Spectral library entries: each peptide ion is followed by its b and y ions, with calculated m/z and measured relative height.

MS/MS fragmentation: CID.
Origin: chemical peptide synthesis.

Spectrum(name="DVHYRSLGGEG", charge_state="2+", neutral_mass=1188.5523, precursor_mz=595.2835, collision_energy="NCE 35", peak_list=[(205.082,10,"y2"),(319.125,20,"y4"),(352.162,90,"b3"),(379.683,20,"b6^2"),(432.209,20,"y5"),(436.225,50,"b7^2"),(464.735,90,"b8^2"),(488.236,999,"y9^2"),(493.246,120,"b9^2"),(515.225,80,"b4"),(519.241,30,"y6"),(537.770,300,"y10^2"),(557.767,460,"b10^2"),(671.326,70,"b5"),(675.342,120,"y7"),(758.358,20,"b6"),(838.405,310,"y8"),(871.442,120,"b7"),(928.464,30,"b8"),(975.464,70,"y9"),(985.485,40,"b9")])

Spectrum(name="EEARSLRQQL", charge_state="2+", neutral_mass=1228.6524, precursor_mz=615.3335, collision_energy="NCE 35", peak_list=[(388.219,10,"y3"),(421.728,60,"b7^2"),(450.772,20,"y7^2"),(485.757,50,"b8^2"),(486.231,999,"b4"),(544.320,50,"y4"),(549.786,280,"b9^2"),(550.812,440,"y9^2"),(573.263,30,"b5"),(657.404,30,"y5"),(686.347,20,"b6"),(744.436,100,"y6"),(842.448,40,"b7")])

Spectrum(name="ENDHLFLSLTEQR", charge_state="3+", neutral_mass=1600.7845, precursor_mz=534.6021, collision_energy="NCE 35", peak_list=[(175.119,55,"y1"),(267.138,222,"y4^2"),(303.178,999,"y2"),(323.680,222,"y5^2"),(367.196,222,"y6^2"),(423.738,111,"y7^2"),(432.220,777,"y3"),(435.211,222,"b7^2"),(478.727,333,"b8^2"),(585.793,555,"b10^2"),(646.352,333,"y5"),(650.314,166,"b11^2"),(714.344,111,"b12^2"),(733.384,444,"y6"),(756.331,111,"b6"),(869.415,278,"b7"),(956.447,222,"b8"),(1069.531,55,"b9")])

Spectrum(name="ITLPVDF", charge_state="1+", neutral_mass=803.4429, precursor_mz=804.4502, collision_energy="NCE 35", peak_list=[(281.113,40,"y2"),(425.276,20,"b4"),(477.234,999,"y4"),(524.344,70,"b5"),(590.318,200,"y5"),(639.371,150,"b6")])